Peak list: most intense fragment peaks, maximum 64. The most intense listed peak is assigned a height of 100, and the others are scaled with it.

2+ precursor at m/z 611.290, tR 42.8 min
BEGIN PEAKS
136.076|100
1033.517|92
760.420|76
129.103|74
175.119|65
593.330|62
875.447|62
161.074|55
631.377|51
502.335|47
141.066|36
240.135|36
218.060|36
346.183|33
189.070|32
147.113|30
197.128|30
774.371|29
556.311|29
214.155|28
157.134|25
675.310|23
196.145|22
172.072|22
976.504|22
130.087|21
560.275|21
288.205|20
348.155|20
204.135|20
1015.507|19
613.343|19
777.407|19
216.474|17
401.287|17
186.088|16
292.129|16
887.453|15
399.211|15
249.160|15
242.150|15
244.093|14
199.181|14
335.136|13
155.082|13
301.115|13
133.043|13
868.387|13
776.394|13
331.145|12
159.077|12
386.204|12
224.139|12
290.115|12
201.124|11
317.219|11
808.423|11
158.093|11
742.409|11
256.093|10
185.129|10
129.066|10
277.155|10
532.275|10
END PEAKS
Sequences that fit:
1) GMGTDEETLIR, 99%
Formula: C49H84N14O20S; Theoretical neutral mass: 1220.5707 Da; Intensity explained: 35%; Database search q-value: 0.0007
Fragment matches:
1033.517 y(9)
760.420 y(6)
175.119 y(1)
875.447 y(7)
161.074 a(2)
631.377 y(5)
502.335 y(4)
189.070 b(2)
976.504 y(8)
288.205 y(2)
1015.507 y(9)-H2O
401.287 y(3)
290.115 int(MGT)
158.093 y(1)-NH3
742.409 y(6)-H2O

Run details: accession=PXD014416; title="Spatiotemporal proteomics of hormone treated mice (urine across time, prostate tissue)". This one is from Mus musculus. Experimental condition: material: prostate; treatment: untreated; time: 8 weeks. Digestion: trypsin. The instrument in this experiment was Q Exactive; ions were fragmented by HCD.